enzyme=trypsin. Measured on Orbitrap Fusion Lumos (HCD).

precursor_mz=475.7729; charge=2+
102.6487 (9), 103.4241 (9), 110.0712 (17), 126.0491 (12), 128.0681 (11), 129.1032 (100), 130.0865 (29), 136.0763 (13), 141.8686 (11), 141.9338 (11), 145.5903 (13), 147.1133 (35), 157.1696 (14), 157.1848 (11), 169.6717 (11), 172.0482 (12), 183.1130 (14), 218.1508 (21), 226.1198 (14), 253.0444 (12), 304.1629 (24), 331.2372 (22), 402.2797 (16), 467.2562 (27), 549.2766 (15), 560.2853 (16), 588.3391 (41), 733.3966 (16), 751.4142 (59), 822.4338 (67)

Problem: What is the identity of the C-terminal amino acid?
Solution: K (lysine).

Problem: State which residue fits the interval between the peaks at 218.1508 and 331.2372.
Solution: The residue mass of leucine or isoleucine (L/I) is 113.0841, which matches the gap of 113.0864.

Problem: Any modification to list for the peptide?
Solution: Yes, it bears deamidation on Q5.

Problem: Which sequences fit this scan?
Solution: KAYGQ[+0.9840]ALAK
Match probability: 95%

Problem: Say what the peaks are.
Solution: 129.1032 (y1-H2O), 130.0865 (y1-NH3), 136.0763 (immonium Y), 147.1133 (y1), 183.1130 (b2-NH3), 218.1508 (y2), 331.2372 (y3), 402.2797 (y4), 467.2562 (p-NH3++), 549.2766 (b5), 588.3391 (y6), 733.3966 (b7), 751.4142 (y7), 822.4338 (y8)

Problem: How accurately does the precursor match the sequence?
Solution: Using the theoretical m/z of 475.7689, one obtains an error of +8.4 ppm.